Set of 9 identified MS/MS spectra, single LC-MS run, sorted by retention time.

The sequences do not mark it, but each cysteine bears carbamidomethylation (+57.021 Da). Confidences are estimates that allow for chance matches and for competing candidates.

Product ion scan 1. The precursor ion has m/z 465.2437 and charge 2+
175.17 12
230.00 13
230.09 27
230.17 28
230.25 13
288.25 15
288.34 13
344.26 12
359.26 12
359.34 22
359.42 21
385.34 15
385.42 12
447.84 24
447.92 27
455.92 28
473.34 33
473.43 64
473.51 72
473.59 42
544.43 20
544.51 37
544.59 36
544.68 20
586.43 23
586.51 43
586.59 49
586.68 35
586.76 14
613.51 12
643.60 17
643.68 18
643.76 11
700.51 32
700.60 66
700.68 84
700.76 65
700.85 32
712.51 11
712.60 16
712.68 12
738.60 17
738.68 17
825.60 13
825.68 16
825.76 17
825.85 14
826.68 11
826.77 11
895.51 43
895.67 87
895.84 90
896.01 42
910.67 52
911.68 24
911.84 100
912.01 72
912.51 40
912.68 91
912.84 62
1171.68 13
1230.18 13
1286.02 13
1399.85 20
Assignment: NDNLNALR, probability 90%
Annotation: y1 = 175.17, b2 = 230.17, y2 = 288.25, b3 = 344.26, y3 = 359.34, y4 = 473.51, y5 = 586.59, y6 = 700.68, b7-17 = 738.60

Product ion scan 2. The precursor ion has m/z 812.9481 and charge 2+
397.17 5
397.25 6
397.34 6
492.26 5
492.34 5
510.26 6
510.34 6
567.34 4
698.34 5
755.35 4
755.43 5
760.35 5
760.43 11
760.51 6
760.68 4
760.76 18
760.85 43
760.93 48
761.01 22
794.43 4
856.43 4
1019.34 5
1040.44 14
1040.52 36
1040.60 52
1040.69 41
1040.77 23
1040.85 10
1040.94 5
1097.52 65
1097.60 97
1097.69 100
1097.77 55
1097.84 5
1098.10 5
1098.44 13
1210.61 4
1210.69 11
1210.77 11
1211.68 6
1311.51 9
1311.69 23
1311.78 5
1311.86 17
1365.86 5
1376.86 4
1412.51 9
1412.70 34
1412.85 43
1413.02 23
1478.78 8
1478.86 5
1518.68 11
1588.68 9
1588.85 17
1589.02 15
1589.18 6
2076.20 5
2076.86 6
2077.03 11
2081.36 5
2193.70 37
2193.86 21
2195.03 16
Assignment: VITTIGPSTHSAEAIK, probability 90%
Annotation: b4-18 = 397.25, b5-18 = 510.34, b6-18 = 567.34, y7 = 755.43, y8 = 856.43, y10 = 1040.60, y11 = 1097.69, y12 = 1210.69, y13 = 1311.69, b14 = 1365.86, y14 = 1412.85, b15 = 1478.78

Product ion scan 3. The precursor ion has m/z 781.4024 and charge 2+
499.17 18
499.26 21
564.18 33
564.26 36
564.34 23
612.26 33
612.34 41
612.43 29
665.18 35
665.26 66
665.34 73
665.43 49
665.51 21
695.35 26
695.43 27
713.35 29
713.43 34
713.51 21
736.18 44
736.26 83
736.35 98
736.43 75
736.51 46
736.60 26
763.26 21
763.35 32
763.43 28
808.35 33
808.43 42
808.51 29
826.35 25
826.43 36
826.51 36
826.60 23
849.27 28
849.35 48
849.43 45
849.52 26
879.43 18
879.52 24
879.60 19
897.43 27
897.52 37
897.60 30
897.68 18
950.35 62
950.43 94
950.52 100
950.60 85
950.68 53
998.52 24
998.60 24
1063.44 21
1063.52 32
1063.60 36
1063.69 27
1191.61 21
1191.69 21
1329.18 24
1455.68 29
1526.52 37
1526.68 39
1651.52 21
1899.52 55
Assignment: AGEIGAITLATNM[Oxidation]AGR, probability 90%
Annotation: b6 = 499.26, y5 = 564.26, b7 = 612.34, y6 = 665.34, b8-18 = 695.43, b8 = 713.43, y7 = 736.35, b9-18 = 808.43, b9 = 826.43, y8 = 849.35, b10-18 = 879.52, b10 = 897.52, y9 = 950.52, b11 = 998.52, y10 = 1063.60, y12 = 1191.69

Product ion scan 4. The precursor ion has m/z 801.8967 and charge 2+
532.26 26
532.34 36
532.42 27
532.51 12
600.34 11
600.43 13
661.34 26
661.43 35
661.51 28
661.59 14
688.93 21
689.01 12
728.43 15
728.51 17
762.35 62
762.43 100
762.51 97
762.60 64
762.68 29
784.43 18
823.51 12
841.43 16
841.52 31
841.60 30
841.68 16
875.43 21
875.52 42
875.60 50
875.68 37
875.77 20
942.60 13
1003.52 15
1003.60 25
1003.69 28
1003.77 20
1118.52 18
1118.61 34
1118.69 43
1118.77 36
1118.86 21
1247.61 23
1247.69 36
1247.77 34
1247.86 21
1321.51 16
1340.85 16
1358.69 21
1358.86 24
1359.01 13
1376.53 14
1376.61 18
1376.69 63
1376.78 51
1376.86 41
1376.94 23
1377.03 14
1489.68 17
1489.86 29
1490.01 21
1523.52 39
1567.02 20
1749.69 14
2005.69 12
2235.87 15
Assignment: ILEEDQLTEDELR, probability 90%
Annotation: y4 = 532.34, b5 = 600.43, y5 = 661.43, y11(2+) = 688.93, b6 = 728.51, y6 = 762.43, b7-18 = 823.51, b7 = 841.52, y7 = 875.60, b8 = 942.60, y8 = 1003.69, y9 = 1118.69, y10 = 1247.69, y11-18 = 1358.69, y11 = 1376.69, y12 = 1489.86

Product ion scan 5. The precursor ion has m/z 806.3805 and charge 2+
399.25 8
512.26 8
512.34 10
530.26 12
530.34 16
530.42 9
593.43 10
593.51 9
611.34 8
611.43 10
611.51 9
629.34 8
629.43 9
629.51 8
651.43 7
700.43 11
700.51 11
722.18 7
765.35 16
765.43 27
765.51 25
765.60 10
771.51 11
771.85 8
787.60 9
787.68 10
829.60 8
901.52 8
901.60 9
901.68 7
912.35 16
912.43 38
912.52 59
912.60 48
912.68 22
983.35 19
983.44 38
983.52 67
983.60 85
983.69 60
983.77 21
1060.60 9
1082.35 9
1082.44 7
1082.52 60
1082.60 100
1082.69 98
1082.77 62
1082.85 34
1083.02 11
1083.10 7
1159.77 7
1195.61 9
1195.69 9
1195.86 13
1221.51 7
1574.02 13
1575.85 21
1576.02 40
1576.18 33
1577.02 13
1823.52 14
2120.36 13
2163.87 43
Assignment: IDSTIVAFNDEEMK, probability 90%
Annotation: b4-18 = 399.25, b5-18 = 512.34, b5 = 530.34, b6-18 = 611.43, b6 = 629.43, y5 = 651.43, b7 = 700.51, y6 = 765.43, b8-18 = 829.60, y7 = 912.52, y8 = 983.60, y9 = 1082.60, y10 = 1195.86

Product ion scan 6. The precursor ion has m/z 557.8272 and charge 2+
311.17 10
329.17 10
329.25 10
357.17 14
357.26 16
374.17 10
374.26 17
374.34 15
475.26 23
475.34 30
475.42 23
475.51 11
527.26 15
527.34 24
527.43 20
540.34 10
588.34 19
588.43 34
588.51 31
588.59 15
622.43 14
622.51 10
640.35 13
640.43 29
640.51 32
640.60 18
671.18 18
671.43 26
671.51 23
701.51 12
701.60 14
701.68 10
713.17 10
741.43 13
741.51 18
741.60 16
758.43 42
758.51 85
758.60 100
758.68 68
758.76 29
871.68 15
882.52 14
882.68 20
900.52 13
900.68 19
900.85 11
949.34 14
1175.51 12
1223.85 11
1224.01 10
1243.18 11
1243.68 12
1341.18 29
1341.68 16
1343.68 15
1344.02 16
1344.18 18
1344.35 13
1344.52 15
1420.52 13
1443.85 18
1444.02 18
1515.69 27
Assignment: GDAIGLITNLK, probability 90%
Annotation: a4 = 329.25, b4 = 357.26, y3 = 374.26, y4 = 475.34, b6 = 527.34, y5 = 588.43, b7-18 = 622.43, b7 = 640.51, y6 = 701.60, b8 = 741.51, y7 = 758.60, y8 = 871.68

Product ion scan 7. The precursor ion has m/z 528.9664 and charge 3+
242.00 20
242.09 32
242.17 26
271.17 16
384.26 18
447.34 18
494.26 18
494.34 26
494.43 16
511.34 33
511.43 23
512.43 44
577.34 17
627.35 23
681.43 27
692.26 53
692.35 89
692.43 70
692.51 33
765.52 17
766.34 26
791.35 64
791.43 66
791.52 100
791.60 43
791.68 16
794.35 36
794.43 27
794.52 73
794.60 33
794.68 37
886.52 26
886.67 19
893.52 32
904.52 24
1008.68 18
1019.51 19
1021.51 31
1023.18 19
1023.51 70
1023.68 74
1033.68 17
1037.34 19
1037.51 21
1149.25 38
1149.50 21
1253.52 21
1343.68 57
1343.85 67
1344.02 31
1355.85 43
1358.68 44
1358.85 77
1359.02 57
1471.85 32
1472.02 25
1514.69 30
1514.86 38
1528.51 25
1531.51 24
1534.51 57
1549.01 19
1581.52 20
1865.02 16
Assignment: LKPVDQIVDTLTDK, probability 90%
Annotation: b2 = 242.09, b8(2+) = 447.34, y5 = 577.34, b6 = 681.43, y6 = 692.35, y7 = 791.52, b7 = 794.52, y8-18 = 886.52, b8 = 893.52, y8 = 904.52, b9 = 1008.68, y12 = 1343.85, y13 = 1471.85

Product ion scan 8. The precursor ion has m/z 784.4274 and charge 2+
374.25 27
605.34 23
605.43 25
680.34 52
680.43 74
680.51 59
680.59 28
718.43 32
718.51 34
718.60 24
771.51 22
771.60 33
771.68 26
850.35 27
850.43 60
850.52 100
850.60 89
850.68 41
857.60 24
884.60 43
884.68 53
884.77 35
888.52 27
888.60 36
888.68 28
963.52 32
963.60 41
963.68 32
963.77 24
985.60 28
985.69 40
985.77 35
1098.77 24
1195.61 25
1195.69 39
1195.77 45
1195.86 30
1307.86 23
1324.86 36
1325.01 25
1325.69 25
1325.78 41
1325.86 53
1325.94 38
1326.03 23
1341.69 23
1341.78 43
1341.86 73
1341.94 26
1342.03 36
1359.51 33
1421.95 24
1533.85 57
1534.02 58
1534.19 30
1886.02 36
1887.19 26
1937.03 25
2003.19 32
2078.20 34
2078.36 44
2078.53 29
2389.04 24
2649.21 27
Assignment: LTNYLIGLGFNNTK, probability 90%
Annotation: b5 = 605.43, y6 = 680.43, b6 = 718.51, y8 = 850.52, b8 = 888.60, y9 = 963.60, b13 = 1421.95

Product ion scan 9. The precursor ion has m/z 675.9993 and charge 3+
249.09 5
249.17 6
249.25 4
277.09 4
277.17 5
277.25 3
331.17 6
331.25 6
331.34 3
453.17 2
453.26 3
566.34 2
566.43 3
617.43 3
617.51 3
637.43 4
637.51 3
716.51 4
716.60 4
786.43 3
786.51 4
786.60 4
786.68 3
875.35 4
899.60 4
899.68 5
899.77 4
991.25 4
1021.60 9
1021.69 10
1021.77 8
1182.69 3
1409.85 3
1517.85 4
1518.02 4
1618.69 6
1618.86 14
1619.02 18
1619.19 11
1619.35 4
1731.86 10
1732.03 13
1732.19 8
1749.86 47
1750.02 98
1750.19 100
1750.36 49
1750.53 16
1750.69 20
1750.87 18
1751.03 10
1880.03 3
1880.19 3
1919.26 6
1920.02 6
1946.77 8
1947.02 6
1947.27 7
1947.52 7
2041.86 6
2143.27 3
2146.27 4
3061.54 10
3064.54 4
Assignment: YIMTDKDWEQVDELIK, probability 90%
Annotation: a2 = 249.25, b2 = 277.17, y5 = 617.43, y6 = 716.51, b9 = 1182.69, b11 = 1409.85, y12 = 1517.85, y13 = 1619.02, y14-18 = 1732.03, y14 = 1750.19, b15 = 1880.19

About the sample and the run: Species listed for the study: Mycoplasmoides genitalium G37 and Mycoplasma mycoides subsp. capri str. GM12. Stationary-phase cells grown in SP4 with maltose, PBS-washed, osmotically lysed, membranes pelleted at 36,000 x g; Rapigest, reduction/alkylation, trypsin/Lys-C digest, C18 cleanup; nanoLC C18 on Orbitrap Velos Pro, top-18 CID DDA. The sample: strain: JCVI-Syn3A; material: membrane-enriched cell fraction; genotype: synthetic minimal genome; medium: SP4 medium with 3 mg/mL maltose; time: stationary phase; extract: trypsin/Lys-C digest, C18 cleanup. Protein digestion was performed with trypsin. The experiment used LTQ Orbitrap Velos Pro as its mass spectrometer. Fragment m/z values are accurate only to about 0.5.